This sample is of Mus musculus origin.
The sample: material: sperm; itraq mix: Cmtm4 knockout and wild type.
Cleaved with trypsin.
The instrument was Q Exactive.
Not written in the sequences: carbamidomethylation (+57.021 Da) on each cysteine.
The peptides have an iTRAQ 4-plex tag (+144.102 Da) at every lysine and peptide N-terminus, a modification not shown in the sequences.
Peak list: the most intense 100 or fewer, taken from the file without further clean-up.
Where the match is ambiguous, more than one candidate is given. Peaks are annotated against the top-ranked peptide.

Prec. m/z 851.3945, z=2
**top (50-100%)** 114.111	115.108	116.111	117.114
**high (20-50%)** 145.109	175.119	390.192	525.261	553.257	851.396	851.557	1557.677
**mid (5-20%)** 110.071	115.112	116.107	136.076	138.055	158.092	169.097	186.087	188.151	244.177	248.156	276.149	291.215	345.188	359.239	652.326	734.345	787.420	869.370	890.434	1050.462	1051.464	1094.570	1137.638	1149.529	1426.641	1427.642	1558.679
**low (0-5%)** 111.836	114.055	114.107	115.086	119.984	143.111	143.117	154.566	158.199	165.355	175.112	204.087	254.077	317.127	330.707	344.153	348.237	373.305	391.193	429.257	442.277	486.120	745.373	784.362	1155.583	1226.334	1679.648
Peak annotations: reporter (114.107), reporter (114.111), reporter (115.108), reporter (115.112), reporter (116.107), reporter (116.111), reporter (117.114), imm Y (136.076), tag ion (145.109), y(1)-NH3 (158.092), y(1) (175.119), a(1) (248.156), b(1) (276.149), int. VCG (317.127), b(3) (390.192), b(3) 13C (391.193), a(4) (525.261), b(4) (553.257), b(5) (652.326), y(7) (734.345), parent^2 (851.396), b(7) (869.370), y(9) (890.434), y(10) (1050.462), y(10) 13C (1051.464), y(11) (1149.529), y(14) (1426.641), y(14) 13C (1427.642)
Possible peptides: {"MGGYVCGVGTGQSER": 0.99}
Modifications: only the fixed ones
Formula: C66[13C]3H112N21[15N]O24S2
Theoretical neutral mass: 1700.7732 Da
Mass error: +0.7 ppm
Cleavages seen: 8 of 14
Source protein: Predicted gene, 30083 (Gm30083, A0A2I3BPJ2)
Protein positions: 201-215
Protein's organism: Mus musculus
Order not fixed by the main ion series: G9-E14